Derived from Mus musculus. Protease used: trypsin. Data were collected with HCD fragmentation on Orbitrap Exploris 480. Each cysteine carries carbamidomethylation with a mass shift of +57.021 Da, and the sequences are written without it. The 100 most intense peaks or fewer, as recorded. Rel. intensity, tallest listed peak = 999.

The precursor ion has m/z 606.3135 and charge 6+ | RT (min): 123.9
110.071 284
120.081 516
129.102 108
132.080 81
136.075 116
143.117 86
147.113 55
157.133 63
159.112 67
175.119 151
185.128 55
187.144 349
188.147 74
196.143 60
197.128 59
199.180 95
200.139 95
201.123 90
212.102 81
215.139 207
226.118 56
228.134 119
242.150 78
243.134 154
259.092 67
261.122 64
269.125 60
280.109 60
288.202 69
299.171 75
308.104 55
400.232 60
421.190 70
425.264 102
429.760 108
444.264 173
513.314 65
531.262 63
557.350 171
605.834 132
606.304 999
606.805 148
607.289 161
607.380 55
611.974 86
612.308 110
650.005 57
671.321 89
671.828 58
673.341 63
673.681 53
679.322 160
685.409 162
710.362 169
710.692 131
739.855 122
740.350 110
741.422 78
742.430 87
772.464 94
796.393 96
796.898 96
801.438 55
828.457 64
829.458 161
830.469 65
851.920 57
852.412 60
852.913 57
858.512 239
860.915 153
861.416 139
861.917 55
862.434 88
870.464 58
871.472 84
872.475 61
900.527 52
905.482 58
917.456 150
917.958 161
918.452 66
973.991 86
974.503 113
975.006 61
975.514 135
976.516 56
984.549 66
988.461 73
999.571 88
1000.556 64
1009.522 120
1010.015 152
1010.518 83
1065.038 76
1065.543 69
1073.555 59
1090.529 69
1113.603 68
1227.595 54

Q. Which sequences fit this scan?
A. KMALIQMGSVEEAVQALIELHNHDLGENHHLR
Confidence in the match: 0.99

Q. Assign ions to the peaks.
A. y1 = 175.119 | y2 = 288.202 | y3 = 425.264 | y7 = 862.434 | y8 = 975.514 | y9 = 1090.529 | y10 = 1227.595 | y11²⁺ = 671.321 | y12²⁺ = 739.855 | y13²⁺ = 796.393 | y13³⁺ = 531.262 | y14²⁺ = 860.915 | y15²⁺ = 917.456 | y15³⁺ = 611.974 | y16²⁺ = 973.991 | y17²⁺ = 1009.522 | y17³⁺ = 673.341 | y18²⁺ = 1073.555 | b4 = 444.264 | b5 = 557.350 | b6 = 685.409 | y14-H2O²⁺ = 851.920 | y18-NH3²⁺ = 1065.038 | internal AVQ = 299.171 | Imm-H = 110.071 | y15³⁺+i = 612.308 | y11²⁺+i = 671.828 | y17³⁺+i = 673.681 | y12²⁺+i = 740.350 | y13²⁺+i = 796.898 | y14²⁺+i = 861.416 | y14²⁺+2i = 861.917 | y15²⁺+i = 917.958 | y15²⁺+2i = 918.452 | y8+i = 976.516 | y17²⁺+i = 1010.015 | y17²⁺+2i = 1010.518 | y18-NH3²⁺+i = 1065.543

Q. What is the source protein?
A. Polypyrimidine tract-binding protein 1 (Ptbp1, P17225), residues 516 to 547.

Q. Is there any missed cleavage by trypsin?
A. n = 1; after K1.